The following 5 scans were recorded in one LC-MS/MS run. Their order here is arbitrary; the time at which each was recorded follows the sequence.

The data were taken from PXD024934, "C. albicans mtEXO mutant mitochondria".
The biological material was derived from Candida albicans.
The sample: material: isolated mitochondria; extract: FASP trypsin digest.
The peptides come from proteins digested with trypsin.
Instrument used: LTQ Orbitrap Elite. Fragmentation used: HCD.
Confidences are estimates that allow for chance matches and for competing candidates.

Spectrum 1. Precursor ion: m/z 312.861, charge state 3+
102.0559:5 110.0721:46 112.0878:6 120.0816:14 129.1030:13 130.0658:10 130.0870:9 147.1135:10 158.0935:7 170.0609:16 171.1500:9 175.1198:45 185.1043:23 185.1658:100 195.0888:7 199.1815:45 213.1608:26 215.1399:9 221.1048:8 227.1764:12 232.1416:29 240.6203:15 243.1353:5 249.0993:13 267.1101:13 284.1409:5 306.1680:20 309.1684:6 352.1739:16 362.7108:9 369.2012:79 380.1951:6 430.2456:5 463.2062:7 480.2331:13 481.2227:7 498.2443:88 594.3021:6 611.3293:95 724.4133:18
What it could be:
- IVLLEHGR [99%]
Identified fragments: 185.1658 -> a2; 611.3293 -> y5; 498.2443 -> y4; 369.2012 -> y3; 110.0721 -> immonium H; 175.1198 -> y1; 199.1815 -> internal-LL-CO; 232.1416 -> y2; 213.1608 -> b2; 185.1043 -> y3++; 306.1680 -> y5++; 724.4133 -> y6; 352.1739 -> y3-NH3; 240.6203 -> y4-H2O++; 249.0993 -> internal-EH-H2O; 267.1101 -> internal-EH; 480.2331 -> y4-H2O; 227.1764 -> internal-LL; 215.1399 -> internal-LE-CO; 362.7108 -> y6++; 158.0935 -> y1-NH3; 481.2227 -> y4-NH3; 195.0888 -> internal-HG; 594.3021 -> y5-NH3; 380.1951 -> internal-LEH; 112.0878 -> immonium R-NH3; 102.0559 -> immonium E; 243.1353 -> internal-LE
tR = 40.5 min

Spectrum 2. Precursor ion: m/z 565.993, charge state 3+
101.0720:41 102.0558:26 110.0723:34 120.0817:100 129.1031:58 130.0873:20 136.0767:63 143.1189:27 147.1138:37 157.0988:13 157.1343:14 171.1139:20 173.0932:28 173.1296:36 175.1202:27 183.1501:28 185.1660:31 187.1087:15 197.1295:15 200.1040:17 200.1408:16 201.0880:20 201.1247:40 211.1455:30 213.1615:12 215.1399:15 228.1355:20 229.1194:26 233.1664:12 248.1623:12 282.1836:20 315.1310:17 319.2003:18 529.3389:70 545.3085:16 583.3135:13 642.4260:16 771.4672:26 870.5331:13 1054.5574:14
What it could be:
- AENIGVEIVEIPLATK [99%]
Identified fragments: 529.3389 -> y5; 129.1031 -> y1-H2O; 147.1138 -> y1; 173.0932 -> a2; 102.0558 -> immonium E; 771.4672 -> y7; 130.0873 -> y1-NH3; 201.0880 -> b2; 282.1836 -> internal-PLA; 319.2003 -> y3; 315.1310 -> b3; 642.4260 -> y6; 1054.5574 -> b10; 870.5331 -> y8; 248.1623 -> y2
tR = 128.1 min

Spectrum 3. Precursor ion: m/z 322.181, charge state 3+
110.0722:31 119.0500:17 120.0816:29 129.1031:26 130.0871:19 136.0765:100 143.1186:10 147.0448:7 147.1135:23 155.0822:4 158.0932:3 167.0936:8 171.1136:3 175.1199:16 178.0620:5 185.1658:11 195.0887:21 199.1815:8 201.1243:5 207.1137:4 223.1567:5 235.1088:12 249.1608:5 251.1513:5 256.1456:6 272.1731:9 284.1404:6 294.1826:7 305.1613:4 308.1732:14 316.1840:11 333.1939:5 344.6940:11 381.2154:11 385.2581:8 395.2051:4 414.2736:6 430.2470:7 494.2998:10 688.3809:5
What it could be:
- YLGHISFK [99%]
Identified fragments: 136.0765 -> immonium Y; 110.0722 -> immonium H; 120.0816 -> immonium F; 129.1031 -> y1-H2O; 147.1135 -> y1; 195.0887 -> internal-GH; 130.0871 -> y1-NH3; 308.1732 -> internal-LGH; 235.1088 -> internal-SF; 381.2154 -> y3; 316.1840 -> y5++; 344.6940 -> y6++; 143.1186 -> internal-LG-CO; 494.2998 -> y4; 167.0936 -> internal-GH-CO; 294.1826 -> y2; 251.1513 -> internal-HI; 688.3809 -> y6; 249.1608 -> a2; 201.1243 -> internal-IS; 223.1567 -> internal-HI-CO; 395.2051 -> internal-GHIS; 207.1137 -> internal-SF-CO; 171.1136 -> internal-LG
tR = 54.1 min

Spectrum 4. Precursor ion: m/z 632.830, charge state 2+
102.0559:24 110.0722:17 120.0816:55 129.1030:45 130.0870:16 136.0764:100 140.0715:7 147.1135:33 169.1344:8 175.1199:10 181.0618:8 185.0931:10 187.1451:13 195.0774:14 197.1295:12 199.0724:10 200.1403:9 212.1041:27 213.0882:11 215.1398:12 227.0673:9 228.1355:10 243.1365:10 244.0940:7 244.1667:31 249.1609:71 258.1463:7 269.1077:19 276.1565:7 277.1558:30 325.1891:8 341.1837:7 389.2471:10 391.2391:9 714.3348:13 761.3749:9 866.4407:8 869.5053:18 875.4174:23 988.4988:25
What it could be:
- LYLNEQDLEK [99%]
Identified fragments: 136.0764 -> immonium Y; 249.1609 -> a2; 129.1030 -> y1-H2O; 147.1135 -> y1; 277.1558 -> b2; 988.4988 -> y8; 102.0559 -> immonium E; 875.4174 -> y7; 130.0870 -> y1-NH3; 215.1398 -> internal-LE-CO; 243.1365 -> internal-LE; 228.1355 -> internal-LN; 200.1403 -> internal-LN-CO; 276.1565 -> y2; 258.1463 -> y2-H2O; 244.0940 -> internal-NE
tR = 69.7 min

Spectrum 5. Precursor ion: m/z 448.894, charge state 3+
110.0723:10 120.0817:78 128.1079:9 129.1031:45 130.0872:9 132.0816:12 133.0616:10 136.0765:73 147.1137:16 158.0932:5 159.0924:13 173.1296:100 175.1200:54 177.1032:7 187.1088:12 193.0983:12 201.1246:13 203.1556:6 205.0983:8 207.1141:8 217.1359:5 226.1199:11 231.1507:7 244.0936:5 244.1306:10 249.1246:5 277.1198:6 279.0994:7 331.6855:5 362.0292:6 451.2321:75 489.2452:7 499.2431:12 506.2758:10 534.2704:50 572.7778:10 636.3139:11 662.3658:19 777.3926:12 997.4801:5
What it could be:
- SIFGYDKPFDR [99%]
Identified fragments: 173.1296 -> a2; 120.0817 -> immonium F; 136.0765 -> immonium Y; 175.1200 -> y1; 534.2704 -> y4; 662.3658 -> y5; 201.1246 -> b2; 499.2431 -> y8++; 777.3926 -> y6; 572.7778 -> y9++; 244.1306 -> internal-DK; 205.0983 -> internal-FG; 279.0994 -> internal-YD; 177.1032 -> internal-FG-CO; 158.0932 -> y1-NH3; 997.4801 -> y8; 331.6855 -> y5++
tR = 78.8 min